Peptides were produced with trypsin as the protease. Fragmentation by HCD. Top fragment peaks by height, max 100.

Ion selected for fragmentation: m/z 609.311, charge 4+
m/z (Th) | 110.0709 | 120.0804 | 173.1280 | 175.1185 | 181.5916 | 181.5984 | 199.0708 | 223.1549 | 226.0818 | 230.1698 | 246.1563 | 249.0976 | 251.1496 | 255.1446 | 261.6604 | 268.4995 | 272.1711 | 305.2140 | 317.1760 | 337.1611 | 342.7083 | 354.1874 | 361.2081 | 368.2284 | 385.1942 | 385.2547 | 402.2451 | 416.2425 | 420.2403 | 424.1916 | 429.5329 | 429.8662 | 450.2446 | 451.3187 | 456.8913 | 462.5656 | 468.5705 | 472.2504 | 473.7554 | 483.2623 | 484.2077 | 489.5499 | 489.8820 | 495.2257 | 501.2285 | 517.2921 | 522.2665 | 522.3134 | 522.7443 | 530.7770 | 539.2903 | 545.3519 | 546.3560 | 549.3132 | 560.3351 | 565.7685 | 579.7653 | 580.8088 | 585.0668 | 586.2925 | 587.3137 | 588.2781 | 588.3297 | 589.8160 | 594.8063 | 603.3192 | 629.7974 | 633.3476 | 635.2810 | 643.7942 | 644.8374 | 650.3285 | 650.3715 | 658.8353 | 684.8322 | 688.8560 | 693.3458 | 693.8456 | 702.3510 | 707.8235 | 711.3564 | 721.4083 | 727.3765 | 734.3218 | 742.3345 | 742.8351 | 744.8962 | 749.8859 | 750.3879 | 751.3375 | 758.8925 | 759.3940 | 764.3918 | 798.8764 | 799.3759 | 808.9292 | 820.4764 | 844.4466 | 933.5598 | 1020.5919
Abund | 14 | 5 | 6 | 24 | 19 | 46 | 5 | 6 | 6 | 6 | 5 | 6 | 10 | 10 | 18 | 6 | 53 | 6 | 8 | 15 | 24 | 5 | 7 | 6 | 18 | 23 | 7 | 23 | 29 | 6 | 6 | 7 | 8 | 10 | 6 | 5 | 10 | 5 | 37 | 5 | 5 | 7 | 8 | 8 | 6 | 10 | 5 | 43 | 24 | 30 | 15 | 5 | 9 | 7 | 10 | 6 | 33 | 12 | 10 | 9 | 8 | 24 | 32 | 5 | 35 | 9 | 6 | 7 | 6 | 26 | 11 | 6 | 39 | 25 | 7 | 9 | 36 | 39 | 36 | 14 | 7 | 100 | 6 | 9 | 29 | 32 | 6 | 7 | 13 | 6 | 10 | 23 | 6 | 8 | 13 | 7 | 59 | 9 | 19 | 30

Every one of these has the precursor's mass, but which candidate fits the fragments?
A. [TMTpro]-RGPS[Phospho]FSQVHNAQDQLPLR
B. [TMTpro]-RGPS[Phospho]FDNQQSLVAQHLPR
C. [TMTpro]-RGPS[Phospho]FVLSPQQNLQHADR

(B)

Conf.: 0.99
Peak labels: 110.0709 imm H, 120.0804 imm F, 175.1185 y1, 223.1549 internal HL-CO, 251.1496 internal HL, 255.1446 y2-NH3, 261.6604 y4²⁺, 272.1711 y2, 305.2140 tag ion, 317.1760 y5-NH3²⁺, 337.1611 internal AQH, 342.7083 b4-H3PO4²⁺, 361.2081 y6²⁺, 368.2284 y3-NH3, 385.2547 y3, 416.2425 b5-H3PO4²⁺, 450.2446 internal AQHL, 473.7554 b6-H3PO4²⁺, 522.3134 y4, 522.7443 b6²⁺, 530.7770 b7-H3PO4²⁺, 579.7653 b7²⁺, 594.8063 b8-H3PO4²⁺, 633.3476 y5-NH3, 635.2810 b8-NH3²⁺, 643.7942 b8²⁺, 650.3715 y5, 658.8353 b9-H3PO4²⁺, 702.3510 b10-H3PO4²⁺, 707.8235 b9²⁺, 721.4083 y6, 742.3345 b10-H2O²⁺, 742.8351 b10-H2O²⁺+i, 751.3375 b10²⁺, 758.8925 b11-H3PO4²⁺, 798.8764 b11-H2O²⁺, 799.3759 b11-H2O²⁺+i, 820.4764 y7, 933.5598 y8, 1020.5919 y9